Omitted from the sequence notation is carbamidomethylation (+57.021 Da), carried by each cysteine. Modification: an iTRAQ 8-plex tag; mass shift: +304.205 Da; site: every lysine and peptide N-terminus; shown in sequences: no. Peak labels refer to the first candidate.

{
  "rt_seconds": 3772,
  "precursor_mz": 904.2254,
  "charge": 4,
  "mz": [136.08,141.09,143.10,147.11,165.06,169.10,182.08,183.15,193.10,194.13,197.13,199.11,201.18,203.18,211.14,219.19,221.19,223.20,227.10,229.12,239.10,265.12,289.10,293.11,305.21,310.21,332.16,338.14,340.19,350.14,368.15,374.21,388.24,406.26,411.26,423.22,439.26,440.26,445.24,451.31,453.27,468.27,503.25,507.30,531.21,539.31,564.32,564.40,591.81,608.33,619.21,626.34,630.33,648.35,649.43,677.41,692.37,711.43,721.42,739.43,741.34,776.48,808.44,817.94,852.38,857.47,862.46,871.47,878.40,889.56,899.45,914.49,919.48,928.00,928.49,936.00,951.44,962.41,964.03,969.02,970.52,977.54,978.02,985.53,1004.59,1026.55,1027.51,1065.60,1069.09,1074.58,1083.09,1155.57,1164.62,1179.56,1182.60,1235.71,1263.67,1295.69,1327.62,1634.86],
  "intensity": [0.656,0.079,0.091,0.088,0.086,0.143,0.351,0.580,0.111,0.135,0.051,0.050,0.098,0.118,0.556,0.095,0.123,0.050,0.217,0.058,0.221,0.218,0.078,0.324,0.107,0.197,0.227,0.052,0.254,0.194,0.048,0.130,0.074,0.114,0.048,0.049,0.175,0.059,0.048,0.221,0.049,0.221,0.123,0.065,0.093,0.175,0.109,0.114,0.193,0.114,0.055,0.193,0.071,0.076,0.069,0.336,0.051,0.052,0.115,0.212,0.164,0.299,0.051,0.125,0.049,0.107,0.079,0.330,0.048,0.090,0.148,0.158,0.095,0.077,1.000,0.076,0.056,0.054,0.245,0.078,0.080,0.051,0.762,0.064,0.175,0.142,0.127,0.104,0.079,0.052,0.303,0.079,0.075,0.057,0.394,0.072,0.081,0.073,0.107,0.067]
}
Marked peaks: 136.08 is Y immonium; 406.26 is b1+; 507.30 is b2+; 564.32 is b3+; 677.41 is b4+; 776.48 is b5+; 889.56 is b6+; 936.00 is b16++; 970.52 is y17-NH3++; 1004.59 is b7+; 1263.67 is b10+
Interpretation: TTGIVLDSGDGVTHNVPIYEGYALPHAIMRL
Assignment confidence: low, 55%
Other possibilities: other [low, 45%]

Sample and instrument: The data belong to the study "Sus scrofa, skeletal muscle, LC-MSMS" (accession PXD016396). Derived from Sus scrofa domesticus. Conditions of this sample: run type: fraction series; strain: Duroc x Landrace x Large White crossbred; material: longissimus dorsi skeletal muscle; multiplexed diets: control (1.31% lysine), lysine deficiency (0.83% lysine), lysine rescue, pooled reference; fraction: 14. The digest was prepared with trypsin. The instrument was Orbitrap Fusion, and the fragmentation method was HCD.